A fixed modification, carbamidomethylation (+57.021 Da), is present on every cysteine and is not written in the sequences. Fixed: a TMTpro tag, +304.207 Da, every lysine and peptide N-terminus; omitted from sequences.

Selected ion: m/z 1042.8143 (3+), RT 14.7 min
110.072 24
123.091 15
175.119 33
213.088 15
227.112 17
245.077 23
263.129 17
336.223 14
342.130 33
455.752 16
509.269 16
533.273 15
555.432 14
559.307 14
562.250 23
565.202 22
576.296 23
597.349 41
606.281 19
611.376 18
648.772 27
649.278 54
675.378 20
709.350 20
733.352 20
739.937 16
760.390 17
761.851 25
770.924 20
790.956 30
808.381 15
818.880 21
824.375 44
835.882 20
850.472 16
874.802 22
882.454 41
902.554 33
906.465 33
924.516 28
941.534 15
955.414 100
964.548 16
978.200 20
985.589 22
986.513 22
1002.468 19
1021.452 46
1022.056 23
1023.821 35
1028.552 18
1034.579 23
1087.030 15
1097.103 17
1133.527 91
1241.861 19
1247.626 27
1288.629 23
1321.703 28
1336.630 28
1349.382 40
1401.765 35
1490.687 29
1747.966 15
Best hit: GM[+15.9949]EADMPDEINIDELLELESEEER (prob. 0.90)
Modifications: oxidation on M2
Molecular formula: C123[13C]7H209N29[15N]2O53S2
Error: -0.6 ppm
Matched intensity: 27%
Bonds covered: 9 of 23
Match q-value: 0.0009
Taxon: Homo sapiens
Observed mass: 3125.421 Da
Order not shown by the fragments: G1-M2, E3-A4, P7-I12, D13-L15, L16-E19
Assigned peaks:
175.12 → y1
562.25 → y4
649.28 → y5
1133.53 → y9
1490.69 → y12
509.27 → b2
709.35 → b4
824.38 → b5
955.41 → b6
342.13 → int PDE

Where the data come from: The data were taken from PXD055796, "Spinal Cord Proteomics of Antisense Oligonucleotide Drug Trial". The sample originates from Homo sapiens. Recorded for this sample: run type: fraction series; material: spinal cord tissue; extract: high-pH reversed-phase peptide fraction; fraction: 24. Digestion was done with trypsin. Spectra were recorded on Orbitrap Astral using HCD fragmentation.